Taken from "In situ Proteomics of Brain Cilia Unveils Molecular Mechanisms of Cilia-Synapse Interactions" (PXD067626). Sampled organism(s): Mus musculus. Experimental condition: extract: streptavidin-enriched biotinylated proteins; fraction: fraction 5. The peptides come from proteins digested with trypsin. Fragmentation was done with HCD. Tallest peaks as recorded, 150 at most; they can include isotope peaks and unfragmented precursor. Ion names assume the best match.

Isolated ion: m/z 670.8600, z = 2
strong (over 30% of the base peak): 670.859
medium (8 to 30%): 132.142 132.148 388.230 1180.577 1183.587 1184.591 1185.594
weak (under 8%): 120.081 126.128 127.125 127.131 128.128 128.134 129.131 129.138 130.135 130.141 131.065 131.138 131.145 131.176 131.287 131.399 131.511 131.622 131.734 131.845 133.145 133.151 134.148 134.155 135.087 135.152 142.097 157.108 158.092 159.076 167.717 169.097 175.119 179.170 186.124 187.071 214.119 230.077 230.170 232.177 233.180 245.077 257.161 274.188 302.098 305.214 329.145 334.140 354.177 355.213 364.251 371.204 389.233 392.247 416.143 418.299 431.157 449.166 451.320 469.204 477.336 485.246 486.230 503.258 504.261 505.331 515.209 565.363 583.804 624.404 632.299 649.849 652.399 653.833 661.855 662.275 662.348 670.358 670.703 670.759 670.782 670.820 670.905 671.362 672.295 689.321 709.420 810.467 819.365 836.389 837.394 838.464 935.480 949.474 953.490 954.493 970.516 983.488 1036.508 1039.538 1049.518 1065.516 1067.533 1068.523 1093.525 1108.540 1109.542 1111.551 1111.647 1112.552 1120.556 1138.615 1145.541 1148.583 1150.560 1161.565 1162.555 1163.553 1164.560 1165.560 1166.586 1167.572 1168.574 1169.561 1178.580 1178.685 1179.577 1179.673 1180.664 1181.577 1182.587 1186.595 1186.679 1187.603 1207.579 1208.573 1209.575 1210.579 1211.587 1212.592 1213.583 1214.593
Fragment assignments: imm. F 120.081, reporter 126.128, reporter 127.125, reporter 127.131, reporter 128.128, reporter 128.134, reporter 129.131, reporter 129.138, reporter 130.135, reporter 130.141, reporter 131.138, reporter 131.145, reporter 132.142, reporter 132.148, reporter 133.145, reporter 133.151, reporter 134.148, reporter 134.155, reporter 135.152, y(1)-H2O 157.108, y(1)-NH3 158.092, y(1) 175.119, y(2)-NH3 257.161, y(2) 274.188, internal GED 302.098, cleaved tag 305.214, internal DNV 329.145, internal FGE 334.140, a(1) 364.251, y(3)-NH3 371.204, y(3) 388.230, y(3) 13C 389.233, b(1) 392.247, internal GEDN 416.143, internal FGED 449.166, a(2) 477.336, y(4)-H2O 485.246, y(4)-NH3 486.230, y(4) 503.258, y(4) 13C 504.261, b(2) 505.331, a(3) 624.404, y(5) 632.299, b(3) 652.399, prec-H2O^2 661.855, prec-NH3^2 662.348, prec^2 670.859, prec^2 13C 671.362, y(6) 689.321, b(4) 709.420, a(5) 810.467, y(7)-NH3 819.365, y(7) 836.389, y(7) 13C 837.394, b(5) 838.464, b(6)-H2O 935.480, y(8) 949.474, b(6) 953.490, b(6) 13C 954.493, a(7) 1039.538, b(7)-H2O 1049.518, b(7) 1067.533, b(8)-H2O 1148.583
Matches:
1) (+304.21)-SLFGEDNVR [99%]
Bond coverage: 8 of 8
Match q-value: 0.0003
Species: Mus musculus
Precursor neutral mass: 1339.705 Da
Order taken from the database: none